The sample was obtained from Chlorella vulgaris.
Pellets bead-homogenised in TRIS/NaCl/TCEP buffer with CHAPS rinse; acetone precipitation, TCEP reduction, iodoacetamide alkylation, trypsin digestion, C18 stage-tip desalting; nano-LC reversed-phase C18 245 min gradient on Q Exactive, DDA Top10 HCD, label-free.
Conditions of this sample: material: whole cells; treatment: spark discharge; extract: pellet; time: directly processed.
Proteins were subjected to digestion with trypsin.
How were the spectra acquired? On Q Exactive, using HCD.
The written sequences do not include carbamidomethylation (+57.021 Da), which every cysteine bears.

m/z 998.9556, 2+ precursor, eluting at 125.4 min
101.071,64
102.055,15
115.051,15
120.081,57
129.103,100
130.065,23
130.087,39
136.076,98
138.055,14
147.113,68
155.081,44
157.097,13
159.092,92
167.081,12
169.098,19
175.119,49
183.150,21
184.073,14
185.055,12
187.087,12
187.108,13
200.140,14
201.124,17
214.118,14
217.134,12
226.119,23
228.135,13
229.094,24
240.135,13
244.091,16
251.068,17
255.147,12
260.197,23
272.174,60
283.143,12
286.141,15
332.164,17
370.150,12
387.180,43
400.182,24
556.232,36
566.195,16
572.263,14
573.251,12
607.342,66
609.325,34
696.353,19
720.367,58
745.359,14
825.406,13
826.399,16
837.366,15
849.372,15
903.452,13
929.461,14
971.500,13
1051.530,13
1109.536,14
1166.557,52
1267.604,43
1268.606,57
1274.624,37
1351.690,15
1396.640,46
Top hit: GGNWWETGANVESSFDLK
Confidence: 99%
Runners-up: nothing close
PTMs: none
Chemical formula: C89H125N23O30
Error: +0.2 ppm
Bonds covered: 11 of 17
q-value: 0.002
Precursor neutral mass: 1995.897 Da
Annotated peaks: Imm-E at 102.055 | b2 at 115.051 | Imm-F at 120.081 | y1-H2O at 129.103 | y1-NH3 at 130.087 | y1 at 147.113 | Imm-W at 159.092 | b3 at 229.094 | y2 at 260.197 | y5 at 609.325 | y6 at 696.353 | y7 at 825.406 | y10 at 1109.536 | y11 at 1166.557 | y12 at 1267.604 | y12 iso1 at 1268.606 | y13 at 1396.640